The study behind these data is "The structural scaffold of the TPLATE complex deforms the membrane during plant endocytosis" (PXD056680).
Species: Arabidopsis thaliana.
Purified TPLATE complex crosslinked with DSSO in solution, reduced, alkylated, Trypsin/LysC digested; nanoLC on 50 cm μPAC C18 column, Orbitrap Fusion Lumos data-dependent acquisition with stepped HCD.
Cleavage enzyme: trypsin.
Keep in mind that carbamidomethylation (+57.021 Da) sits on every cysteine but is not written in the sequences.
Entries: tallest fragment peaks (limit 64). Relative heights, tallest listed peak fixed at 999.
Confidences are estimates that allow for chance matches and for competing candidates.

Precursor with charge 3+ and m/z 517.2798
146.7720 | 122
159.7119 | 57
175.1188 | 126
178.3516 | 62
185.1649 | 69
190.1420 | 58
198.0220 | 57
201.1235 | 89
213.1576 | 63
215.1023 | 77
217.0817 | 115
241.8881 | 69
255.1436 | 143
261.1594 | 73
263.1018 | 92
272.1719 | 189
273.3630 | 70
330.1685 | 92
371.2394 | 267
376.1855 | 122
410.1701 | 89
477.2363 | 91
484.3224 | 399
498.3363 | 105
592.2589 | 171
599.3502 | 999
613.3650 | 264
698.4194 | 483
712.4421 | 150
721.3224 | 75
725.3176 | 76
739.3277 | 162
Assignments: 175.1188 (y1 +R); 272.1719 (y2 +P); 371.2394 (y3 +V); 484.3224 (y4 +I); 599.3502 (y5 +D); 698.4194 (y6 +V); 217.0817 (b2 +TD); 330.1685 (b3 +I); 477.2363 (b4 +F); 592.2589 (b5 +D); 739.3277 (b6 +F); 255.1436 (y2-NH3); 721.3224 (b6-H2O); 185.1649 (internal LV-CO); 213.1576 (internal LV); 215.1023 (internal VD); 261.1594 (internal IF); 263.1018 (internal FD); 376.1855 (internal DIF); 410.1701 (internal FDF)
Best match: TDIFDFLVDIVPR 99%
PTMs: none
Chemical formula: C73H112N16O21
Share of listed intensity explained: 77%
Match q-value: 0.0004
Precursor neutral mass: 1548.818 Da
Order taken from the database: T1-D2